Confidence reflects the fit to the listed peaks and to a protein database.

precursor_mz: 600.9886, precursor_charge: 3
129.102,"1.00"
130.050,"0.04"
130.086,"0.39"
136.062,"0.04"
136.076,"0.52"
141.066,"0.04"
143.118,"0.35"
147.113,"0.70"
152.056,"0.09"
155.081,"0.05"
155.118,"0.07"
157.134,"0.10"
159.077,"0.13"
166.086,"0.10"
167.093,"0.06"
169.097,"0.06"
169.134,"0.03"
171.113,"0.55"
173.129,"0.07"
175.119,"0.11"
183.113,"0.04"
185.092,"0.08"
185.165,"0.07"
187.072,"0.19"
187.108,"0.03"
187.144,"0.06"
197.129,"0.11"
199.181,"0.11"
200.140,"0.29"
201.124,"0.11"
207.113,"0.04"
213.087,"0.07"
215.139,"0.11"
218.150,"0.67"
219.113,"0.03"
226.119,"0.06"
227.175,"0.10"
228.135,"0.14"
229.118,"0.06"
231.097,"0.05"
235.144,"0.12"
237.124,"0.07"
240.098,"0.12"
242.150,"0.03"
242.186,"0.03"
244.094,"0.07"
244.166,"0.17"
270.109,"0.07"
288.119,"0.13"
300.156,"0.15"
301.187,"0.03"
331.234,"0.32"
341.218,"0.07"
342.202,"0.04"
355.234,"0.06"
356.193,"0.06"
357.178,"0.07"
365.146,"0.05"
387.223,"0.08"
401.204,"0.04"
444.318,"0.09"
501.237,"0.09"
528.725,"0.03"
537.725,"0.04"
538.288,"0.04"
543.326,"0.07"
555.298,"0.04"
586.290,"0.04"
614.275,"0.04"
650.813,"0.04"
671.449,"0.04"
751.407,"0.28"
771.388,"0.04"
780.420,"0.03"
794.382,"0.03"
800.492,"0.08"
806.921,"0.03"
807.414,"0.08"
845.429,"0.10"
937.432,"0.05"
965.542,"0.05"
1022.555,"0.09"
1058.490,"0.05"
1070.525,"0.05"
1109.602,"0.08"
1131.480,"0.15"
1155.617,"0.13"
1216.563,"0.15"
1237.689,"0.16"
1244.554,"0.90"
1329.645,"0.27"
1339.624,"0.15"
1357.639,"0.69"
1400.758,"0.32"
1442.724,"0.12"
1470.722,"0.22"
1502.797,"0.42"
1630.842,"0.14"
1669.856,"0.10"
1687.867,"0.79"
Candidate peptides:
#1 LGETYKDH[Carbamidomethyl]ENIIIAK - tentative
#2 LGETYKD[Carbamidomethyl]HENIIIAK - speculative
Too few site-determining ions to place the modification firmly.
Fragment assignments, taking the likeliest candidate:
147.113 → y1
218.150 → y2
331.234 → y3
444.318 → y4
671.449 → y6
800.492 → y7
1109.602 → y9
555.298 → y9^2
1237.689 → y10
1400.758 → y11
751.407 → y12^2
1630.842 → y13
1687.867 → y14
171.113 → b2
300.156 → b3
401.204 → b4
501.237 → b8^2
1244.554 → b10
1357.639 → b11
1470.722 → b12
129.102 → y1-H2O
130.086 → y1-NH3
200.140 → y2-H2O
201.124 → y2-NH3
806.921 → y13-H2O^2
807.414 → y13-NH3^2
1669.856 → y14-H2O
614.275 → b10-NH3^2
1339.624 → b11-H2O
143.118 → a2
1216.563 → a10
1329.645 → a11
1442.724 → a12
159.077 → internal GE-CO
187.072 → internal GE
199.181 → internal II-CO
213.087 → internal ET-H2O
227.175 → internal II
228.135 → internal NI
231.097 → internal ET
244.094 → internal EN
270.109 → internal GET-H2O
288.119 → internal GET
341.218 → internal NII
357.178 → internal ENI
136.076 → imm. Y

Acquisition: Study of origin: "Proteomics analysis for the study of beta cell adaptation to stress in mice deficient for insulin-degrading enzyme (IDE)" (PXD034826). Species: Mus musculus. Sample details: strain: NOD; material: pancreatic islets. Enzyme used for proteolysis: trypsin. Instrument: timsTOF. Where isotope peaks gave a fragment's charge, it was converted to its singly charged m/z.